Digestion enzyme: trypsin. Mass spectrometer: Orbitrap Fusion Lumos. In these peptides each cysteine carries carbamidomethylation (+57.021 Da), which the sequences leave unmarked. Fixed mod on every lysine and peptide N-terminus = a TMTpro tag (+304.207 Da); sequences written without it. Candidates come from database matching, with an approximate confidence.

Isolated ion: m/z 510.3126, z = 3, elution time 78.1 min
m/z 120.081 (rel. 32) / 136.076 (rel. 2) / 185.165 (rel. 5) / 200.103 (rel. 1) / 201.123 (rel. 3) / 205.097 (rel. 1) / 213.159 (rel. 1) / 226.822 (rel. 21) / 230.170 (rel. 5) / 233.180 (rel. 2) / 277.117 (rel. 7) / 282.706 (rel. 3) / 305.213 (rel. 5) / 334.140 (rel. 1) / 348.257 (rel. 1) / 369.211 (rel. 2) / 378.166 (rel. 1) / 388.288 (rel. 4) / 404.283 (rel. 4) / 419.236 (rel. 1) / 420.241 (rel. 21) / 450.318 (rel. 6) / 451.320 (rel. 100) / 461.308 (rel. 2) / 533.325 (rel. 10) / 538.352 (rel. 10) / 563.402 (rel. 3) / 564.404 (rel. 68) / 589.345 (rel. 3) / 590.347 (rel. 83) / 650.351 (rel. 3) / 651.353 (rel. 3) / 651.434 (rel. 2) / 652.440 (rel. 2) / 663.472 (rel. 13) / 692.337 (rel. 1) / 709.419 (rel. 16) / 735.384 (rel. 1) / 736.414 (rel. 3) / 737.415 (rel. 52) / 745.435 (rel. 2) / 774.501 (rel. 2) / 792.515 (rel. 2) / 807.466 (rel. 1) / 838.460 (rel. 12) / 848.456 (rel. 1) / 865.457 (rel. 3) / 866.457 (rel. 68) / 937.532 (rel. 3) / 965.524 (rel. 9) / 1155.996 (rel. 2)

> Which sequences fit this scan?
- DLGFEVIK	near certain

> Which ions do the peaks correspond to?
120.081	immonium F
185.165	int VI-CO
205.097	int GF
213.159	int VI
277.117	int FE
282.706	y2++
305.213	cleaved tag
334.140	int GFE
420.241	b1
451.320	y1
533.325	b2
564.404	y2
590.347	b3
663.472	y3
709.419	a4
737.415	b4
774.501	y4-H2O
792.515	y4
838.460	a5
866.457	b5
937.532	a6
965.524	b6

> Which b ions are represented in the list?
b1, b2, b3, b4, b5 and b6.

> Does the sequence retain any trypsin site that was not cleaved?
No site was missed.